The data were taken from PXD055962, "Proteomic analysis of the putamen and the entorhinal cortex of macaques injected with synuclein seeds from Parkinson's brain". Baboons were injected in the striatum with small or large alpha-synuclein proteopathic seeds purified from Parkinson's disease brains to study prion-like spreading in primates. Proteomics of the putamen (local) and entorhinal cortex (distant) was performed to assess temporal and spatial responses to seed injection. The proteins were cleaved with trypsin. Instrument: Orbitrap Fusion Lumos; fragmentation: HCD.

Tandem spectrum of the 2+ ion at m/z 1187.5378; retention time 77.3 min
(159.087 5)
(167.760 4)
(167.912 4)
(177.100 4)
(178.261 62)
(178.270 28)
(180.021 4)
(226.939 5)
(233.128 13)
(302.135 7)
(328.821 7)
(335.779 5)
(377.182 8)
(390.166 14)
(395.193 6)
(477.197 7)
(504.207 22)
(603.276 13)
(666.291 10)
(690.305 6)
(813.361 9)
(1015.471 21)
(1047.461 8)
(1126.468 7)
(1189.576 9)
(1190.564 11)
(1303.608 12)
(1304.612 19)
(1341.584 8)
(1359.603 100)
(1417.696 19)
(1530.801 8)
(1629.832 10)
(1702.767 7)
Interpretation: [-17.0265]-QITSPYENVPSQSFFSSEESK, probability 0.60
Identified fragments: 390.166 int. PYE; 395.193 b4-18; 477.197 int. SPYE; 504.207 int. PYEN; 603.276 int. PYENV; 666.291 y6; 813.361 y7; 1015.471 b9; 1047.461 y9; 1341.584 y12-18; 1359.603 y12